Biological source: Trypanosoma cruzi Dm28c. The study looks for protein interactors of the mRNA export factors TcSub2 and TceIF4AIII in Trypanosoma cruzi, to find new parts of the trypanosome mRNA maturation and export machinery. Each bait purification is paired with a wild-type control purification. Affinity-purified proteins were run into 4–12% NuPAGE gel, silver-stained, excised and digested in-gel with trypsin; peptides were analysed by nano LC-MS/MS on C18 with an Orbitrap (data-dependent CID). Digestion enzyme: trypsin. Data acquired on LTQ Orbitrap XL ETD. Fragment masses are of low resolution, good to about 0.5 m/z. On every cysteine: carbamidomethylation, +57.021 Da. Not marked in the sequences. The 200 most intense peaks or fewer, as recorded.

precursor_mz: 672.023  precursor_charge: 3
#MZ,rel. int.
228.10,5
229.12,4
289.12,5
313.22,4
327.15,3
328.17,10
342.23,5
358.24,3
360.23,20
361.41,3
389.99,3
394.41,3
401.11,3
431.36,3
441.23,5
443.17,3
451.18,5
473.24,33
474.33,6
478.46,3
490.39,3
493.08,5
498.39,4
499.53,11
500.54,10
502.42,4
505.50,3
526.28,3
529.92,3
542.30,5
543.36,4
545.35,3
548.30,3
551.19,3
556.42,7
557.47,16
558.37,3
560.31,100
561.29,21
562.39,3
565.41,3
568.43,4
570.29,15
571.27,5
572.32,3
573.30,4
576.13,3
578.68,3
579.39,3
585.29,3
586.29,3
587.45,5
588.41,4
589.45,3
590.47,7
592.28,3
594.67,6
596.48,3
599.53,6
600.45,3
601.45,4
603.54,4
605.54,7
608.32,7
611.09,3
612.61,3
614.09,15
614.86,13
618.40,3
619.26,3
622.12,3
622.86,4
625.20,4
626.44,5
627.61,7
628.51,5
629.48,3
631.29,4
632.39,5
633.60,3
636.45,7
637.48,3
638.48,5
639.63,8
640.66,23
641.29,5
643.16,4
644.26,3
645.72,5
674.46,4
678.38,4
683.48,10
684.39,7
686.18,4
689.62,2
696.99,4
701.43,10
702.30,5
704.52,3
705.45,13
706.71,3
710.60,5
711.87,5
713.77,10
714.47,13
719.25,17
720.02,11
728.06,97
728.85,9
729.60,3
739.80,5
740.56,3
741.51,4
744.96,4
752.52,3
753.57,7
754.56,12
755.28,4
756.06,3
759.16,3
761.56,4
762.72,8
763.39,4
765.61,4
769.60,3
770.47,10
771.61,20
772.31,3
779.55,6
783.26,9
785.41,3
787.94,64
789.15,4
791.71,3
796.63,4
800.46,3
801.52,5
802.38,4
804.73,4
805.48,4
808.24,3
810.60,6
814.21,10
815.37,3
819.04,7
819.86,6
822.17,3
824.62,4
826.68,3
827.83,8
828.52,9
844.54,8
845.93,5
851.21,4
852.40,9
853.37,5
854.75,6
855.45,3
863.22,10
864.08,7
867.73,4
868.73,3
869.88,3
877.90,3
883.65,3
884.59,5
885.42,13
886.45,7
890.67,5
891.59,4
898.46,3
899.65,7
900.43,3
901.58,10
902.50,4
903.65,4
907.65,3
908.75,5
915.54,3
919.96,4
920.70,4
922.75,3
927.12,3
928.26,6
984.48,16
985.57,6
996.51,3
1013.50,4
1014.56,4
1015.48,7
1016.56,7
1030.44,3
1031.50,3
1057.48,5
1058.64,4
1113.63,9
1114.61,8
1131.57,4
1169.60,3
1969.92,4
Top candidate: AQLKELSDVENNLSLANR 0.99
Explained intensity: 34% | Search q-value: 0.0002 | Precursor neutral mass: 2013.047 Da | Order not shown by the fragments: A1-L3, N11-L13, N17-R18
Fragment matches: y2 289.12, y3 360.23, y4 473.24, y5 560.31, y8 901.58, y9 1030.44, y11^2 622.86, b3 313.22, b4 441.23, b5 570.29, b6 683.48, b7 770.47, b8 885.42, b9 984.48, b10 1113.63, b10^2 557.47, b13^2 728.06, b14^2 771.61, b16^2 863.22, y13-18^2 713.77, y3+i 361.41, y4+i 474.33, y5+i 561.29, b5+i 571.27, b8+i 886.45, y8+i 902.50, b9+i 985.57, b10+i 1114.61